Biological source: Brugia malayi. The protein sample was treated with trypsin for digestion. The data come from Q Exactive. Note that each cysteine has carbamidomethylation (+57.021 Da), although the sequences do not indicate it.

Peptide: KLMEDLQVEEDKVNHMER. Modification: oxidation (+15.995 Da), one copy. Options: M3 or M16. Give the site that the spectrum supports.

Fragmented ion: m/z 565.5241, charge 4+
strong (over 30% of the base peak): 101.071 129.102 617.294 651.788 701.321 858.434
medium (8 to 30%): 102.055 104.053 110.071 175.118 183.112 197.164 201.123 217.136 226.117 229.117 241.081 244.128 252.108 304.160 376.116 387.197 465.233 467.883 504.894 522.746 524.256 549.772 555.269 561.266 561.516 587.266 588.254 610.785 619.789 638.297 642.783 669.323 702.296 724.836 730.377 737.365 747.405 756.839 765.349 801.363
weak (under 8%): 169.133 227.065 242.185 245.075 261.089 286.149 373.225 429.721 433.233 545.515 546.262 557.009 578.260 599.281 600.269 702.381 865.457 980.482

M16 is the modified position, so the peptide reads KLMEDLQVEEDKVNHM[Oxidation]ER. b5 at 617.294, y10++ at 651.788 and y11++ at 701.321 can be matched with the modification on M16, but not with it on M3.

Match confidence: firm
Interpreted peaks:
101.071	Imm-Q
102.055	Imm-E
104.053	Imm-M
110.071	Imm-H
175.118	y1
201.123	internal DL-CO
227.065	internal ED-H2O
229.117	internal DL
242.185	b2
244.128	internal DK
245.075	internal ED
252.108	internal NH
261.089	internal ME
286.149	y2-H2O
304.160	y2
373.225	b3
376.116	internal MED
387.197	y3-CH4SO
429.721	b7++
433.233	y7-CH4SO++
465.233	y7++
467.883	y11+++
522.746	y8++
524.256	y4-CH4SO
555.269	y9-CH4SO++
561.266	parent-NH3++++
561.516	parent-NH3++++ 13C
578.260	y9-H2O++
587.266	y9++
588.254	y4
599.281	b5-H2O
600.269	b5-NH3
617.294	b5
619.789	y10-CH4SO++
638.297	y5-CH4SO
642.783	y10-H2O++
651.788	y10++
669.323	y11-CH4SO++
701.321	y11++
702.296	y5
702.381	a6
730.377	b6
737.365	y6-CH4SO
756.839	y12-NH3++
765.349	y12++
801.363	y6
858.434	b7
865.457	y7-CH4SO
980.482	y8-CH4SO